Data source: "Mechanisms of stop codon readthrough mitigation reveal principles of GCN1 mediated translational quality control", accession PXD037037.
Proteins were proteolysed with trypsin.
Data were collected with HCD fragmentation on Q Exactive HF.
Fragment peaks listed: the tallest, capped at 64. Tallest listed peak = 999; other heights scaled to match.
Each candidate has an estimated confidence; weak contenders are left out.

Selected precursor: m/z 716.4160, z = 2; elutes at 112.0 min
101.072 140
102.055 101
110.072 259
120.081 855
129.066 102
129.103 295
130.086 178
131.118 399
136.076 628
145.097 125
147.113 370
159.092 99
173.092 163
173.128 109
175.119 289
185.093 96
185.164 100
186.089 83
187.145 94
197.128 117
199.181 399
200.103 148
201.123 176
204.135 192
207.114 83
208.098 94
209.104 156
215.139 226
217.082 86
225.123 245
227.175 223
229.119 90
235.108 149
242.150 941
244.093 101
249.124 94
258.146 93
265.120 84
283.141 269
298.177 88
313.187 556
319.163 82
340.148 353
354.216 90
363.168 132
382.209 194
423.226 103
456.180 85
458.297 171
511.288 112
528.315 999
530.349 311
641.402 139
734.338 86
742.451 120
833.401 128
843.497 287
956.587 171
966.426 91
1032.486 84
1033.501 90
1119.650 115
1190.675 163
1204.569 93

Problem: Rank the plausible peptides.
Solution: IQAYLTTLPANVK
Probability: 0.99

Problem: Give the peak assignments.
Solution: 101.07 [Q immonium], 129.10 [y1-H2O+], 130.09 [y1-NH3+], 136.08 [Y immonium], 147.11 [y1+], 225.12 [b2-NH3+], 242.15 [b2+], 283.14 [internal-PAN], 313.19 [b3+], 363.17 [internal-QAY], 382.21 [internal-PANV], 511.29 [y5-NH3+], 528.32 [y5+], 641.40 [y6+], 742.45 [y7+], 843.50 [y8+], 956.59 [y9+], 1119.65 [y10+], 1190.68 [y11+]

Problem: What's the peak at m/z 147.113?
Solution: That peak, m/z 147.113, is y1+: the last residue (K), charge 1+.

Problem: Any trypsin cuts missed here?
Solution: No site was missed.

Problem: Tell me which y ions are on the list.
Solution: y1, y5, y6, y7, y8, y9, y10 and y11.

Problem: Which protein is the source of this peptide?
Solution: SXP/RAL-2 family protein Ani s 5-like cation-binding domain-containing protein (srlf-34, Q23683, Caenorhabditis elegans), residues 126 to 138.